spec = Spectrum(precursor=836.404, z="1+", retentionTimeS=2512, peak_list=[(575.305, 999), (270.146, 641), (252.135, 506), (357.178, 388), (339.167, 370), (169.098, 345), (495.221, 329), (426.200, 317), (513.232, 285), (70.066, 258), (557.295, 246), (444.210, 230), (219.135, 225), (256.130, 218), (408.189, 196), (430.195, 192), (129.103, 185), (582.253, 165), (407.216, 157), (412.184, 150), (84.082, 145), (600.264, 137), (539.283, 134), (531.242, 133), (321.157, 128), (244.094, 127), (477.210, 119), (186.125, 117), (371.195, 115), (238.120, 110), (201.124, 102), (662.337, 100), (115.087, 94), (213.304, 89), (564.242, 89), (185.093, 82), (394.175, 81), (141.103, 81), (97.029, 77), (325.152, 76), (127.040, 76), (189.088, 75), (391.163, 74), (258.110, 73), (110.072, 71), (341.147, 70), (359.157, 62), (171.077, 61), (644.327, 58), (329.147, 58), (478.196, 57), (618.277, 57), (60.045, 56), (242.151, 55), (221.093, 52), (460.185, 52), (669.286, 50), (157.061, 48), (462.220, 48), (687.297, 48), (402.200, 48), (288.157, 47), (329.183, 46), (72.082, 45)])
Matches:
  SSSPATSSL | high
Theoretical neutral mass: 835.3923 Da | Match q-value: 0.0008 | Protein: Histone lysine demethylase PHF8 (PHF8, Q9UPP1) | Residues: 771-779 | Organism: Homo sapiens
What each peak is:
219.135: y2 +SL
407.216: y4 +TS
575.305: y6 +PA
662.337: y7 +S
359.157: b4
430.195: b5 +A
531.242: b6 +T
618.277: b7 +S
201.124: y2-H2O
288.157: y3-H2O
557.295: y6-H2O
644.327: y7-H2O
341.147: b4-H2O
412.184: b5-H2O
513.232: b6-H2O
600.264: b7-H2O
687.297: b8-H2O
60.045: a1
402.200: a5
238.120: internal-SPA-H2O
252.135: internal-PAT-H2O
256.130: internal-SPA
270.146: internal-PAT
357.178: internal-SPAT
444.210: internal-PATSS
70.066: imm P

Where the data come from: Organism: Homo sapiens. The study examines how knocking out single genes of the HLA class I antigen processing and presentation machinery (B2M, TAP1, TAP2, TAPBP, IRF2, PDIA3, ERAP1, GANAB, SPPL3, CANX, CALR) in isogenic HAP1 cells changes the presented immunopeptidome compared with wild type cells. Three biological replicates per clone were immunoprecipitated for HLA-I peptides and measured by DDA and DIA, alongside shotgun proteomics. Sample details: strain: HAP1; material: cultured cells; extract: HLA class I immunopeptides (W6/32 immunoprecipitation). The spectra come from peptides that were not subjected to protease digestion. Instrument = Q Exactive HF; fragmentation = HCD.